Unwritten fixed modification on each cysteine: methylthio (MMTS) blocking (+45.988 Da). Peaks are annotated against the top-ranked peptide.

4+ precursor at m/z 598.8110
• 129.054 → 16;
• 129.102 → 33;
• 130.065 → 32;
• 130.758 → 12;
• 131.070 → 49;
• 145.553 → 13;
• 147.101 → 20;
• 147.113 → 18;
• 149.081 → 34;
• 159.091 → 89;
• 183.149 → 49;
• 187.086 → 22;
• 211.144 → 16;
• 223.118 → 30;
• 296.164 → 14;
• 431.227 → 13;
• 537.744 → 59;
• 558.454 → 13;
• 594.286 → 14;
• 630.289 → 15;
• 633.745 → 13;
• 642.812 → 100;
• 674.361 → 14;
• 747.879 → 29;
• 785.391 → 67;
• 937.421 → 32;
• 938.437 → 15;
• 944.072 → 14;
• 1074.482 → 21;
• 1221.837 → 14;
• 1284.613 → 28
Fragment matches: 147.113 y1+, 937.421 y10+, 1074.482 y11+, 537.744 y11++, 594.286 y12++, 1284.613 y13+, 642.812 y13++, 747.879 y15++, 431.227 b4+, 785.391 b7+, 129.102 y1-H2O+, 183.149 internal LP-CO, 211.144 internal LP, 159.091 imm(W)
Suggested sequence: KQSSPAWLPLPLHGGNSESTASK
Posterior probability: 0.90
Next best: nothing close
PTMs: none | Molecular formula: C105H166N30O34 | Theoretical neutral mass: 2391.2183 Da | Mass error: -1.4 ppm | Bonds covered: 8 of 22 | Precursor neutral mass: 2391.215 Da | Order taken from the database: K1-S4, P5-W7, P9-L10, G14-S22

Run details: Sample species: Marchantia polymorpha. Cleavage enzyme: trypsin. MS instrument: Orbitrap Exploris 480 | fragmentation: HCD.